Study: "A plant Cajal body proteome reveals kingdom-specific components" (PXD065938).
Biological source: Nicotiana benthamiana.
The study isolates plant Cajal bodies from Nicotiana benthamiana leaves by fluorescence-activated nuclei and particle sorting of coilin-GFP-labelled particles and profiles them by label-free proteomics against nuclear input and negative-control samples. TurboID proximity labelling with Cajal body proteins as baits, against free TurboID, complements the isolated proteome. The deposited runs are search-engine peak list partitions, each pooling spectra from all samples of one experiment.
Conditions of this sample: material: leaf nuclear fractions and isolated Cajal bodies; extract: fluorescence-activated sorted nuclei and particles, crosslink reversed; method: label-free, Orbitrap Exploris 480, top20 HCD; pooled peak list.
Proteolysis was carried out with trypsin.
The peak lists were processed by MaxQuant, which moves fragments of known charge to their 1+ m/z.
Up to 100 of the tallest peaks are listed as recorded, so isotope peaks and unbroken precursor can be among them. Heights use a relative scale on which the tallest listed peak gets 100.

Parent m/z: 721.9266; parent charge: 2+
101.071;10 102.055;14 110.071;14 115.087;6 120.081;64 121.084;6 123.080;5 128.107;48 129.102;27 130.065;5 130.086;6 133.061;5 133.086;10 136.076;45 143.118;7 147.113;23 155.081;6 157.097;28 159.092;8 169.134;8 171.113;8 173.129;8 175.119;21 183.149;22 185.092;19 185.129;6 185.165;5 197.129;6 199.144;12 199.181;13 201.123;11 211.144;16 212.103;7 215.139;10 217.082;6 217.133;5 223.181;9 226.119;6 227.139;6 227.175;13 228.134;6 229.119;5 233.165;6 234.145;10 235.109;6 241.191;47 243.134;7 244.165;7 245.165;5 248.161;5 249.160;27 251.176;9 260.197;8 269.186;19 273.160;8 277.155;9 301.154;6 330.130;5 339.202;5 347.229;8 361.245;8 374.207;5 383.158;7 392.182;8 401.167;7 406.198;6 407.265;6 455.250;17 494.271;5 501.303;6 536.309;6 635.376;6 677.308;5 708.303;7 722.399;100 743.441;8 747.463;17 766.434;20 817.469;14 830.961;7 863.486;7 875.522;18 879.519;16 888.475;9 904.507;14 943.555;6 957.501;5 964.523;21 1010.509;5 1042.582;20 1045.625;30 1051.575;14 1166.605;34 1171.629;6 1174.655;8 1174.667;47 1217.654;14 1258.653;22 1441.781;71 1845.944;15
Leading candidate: (ac)-LLEGLQSSLIISK
Confidence in the match: favoured
Precursor neutral mass: 1441.839 Da
Annotation: 147.113 [y1] | 234.145 [y2] | 347.229 [y3] | 747.463 [y7] | 875.522 [y8] | 1045.625 [y10] | 1174.667 [y11] | 269.186 [b2] | 455.250 [b4] | 129.102 [y1-H2O] | 130.086 [y1-NH3] | 635.376 [y12-H2O++] | 251.176 [b2-H2O] | 128.107 [a1] | 241.191 [a2] | 101.071 [immonium Q] | 102.055 [immonium E]